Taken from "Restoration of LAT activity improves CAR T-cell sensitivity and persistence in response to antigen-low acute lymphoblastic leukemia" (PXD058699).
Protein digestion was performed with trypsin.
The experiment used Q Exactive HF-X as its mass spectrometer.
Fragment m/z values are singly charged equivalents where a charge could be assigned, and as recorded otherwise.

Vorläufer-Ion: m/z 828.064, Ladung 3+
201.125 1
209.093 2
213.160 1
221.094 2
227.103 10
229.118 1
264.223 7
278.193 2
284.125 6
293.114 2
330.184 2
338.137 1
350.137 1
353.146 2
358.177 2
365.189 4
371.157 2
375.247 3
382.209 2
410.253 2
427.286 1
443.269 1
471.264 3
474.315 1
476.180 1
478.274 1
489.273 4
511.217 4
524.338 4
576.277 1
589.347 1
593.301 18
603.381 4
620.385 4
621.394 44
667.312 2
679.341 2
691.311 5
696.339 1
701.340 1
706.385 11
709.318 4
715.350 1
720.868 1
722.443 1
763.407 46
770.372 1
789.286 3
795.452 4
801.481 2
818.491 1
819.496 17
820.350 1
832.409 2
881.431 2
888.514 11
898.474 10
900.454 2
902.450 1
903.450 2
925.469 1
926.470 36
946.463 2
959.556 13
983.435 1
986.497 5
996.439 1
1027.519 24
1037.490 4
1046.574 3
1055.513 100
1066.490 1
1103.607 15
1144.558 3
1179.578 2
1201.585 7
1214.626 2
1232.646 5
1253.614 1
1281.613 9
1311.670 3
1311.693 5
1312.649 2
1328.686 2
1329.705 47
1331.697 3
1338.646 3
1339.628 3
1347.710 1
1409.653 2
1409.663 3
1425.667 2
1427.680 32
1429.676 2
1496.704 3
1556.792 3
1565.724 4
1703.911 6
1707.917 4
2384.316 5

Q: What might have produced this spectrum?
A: R[Label:13C(6)]SDLDLGYEPEGSAS[Phospho]PTPPYLK[Label:2H(4)]
Est. probability: 99%
Lower-ranked matches: n/a

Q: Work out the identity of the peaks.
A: 264.223 is y2; 427.286 is y3; 524.338 is y4; 621.394 is y5; 722.443 is y6; 819.496 is y7; 410.253 is y7(2+); 986.497 is y8; 1144.558 is y10; 1201.585 is y11; 1427.680 is y13; 365.189 is b3; 478.274 is b4; 593.301 is b5; 706.385 is b6; 763.407 is b7; 382.209 is b7(2+); 926.470 is b8; 1055.513 is b9; 1281.613 is b11; 1338.646 is b12; 1425.667 is b13; 1496.704 is b14; 801.481 is y7-18; 888.514 is y8-98; 959.556 is y9-98; 1103.607 is y11-98; 1232.646 is y12-98; 1329.705 is y13-98; 1409.663 is y13-18; 576.277 is b5-17; 1565.724 is b15-98; 898.474 is a8; 1027.519 is a9; 1253.614 is a11; 201.125 is DL-28 internal; 209.093 is EP-18 internal; 221.094 is GY internal; 227.103 is EP internal; 229.118 is DL internal; 284.125 is PEG internal; 293.114 is YE internal; 350.137 is GYE internal; 358.177 is PPY internal; 371.157 is PEGS internal; 471.264 is PPYL internal

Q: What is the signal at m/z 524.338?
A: It is y4 at m/z 524.338: the last 4 residues (PYLK), charge 1+.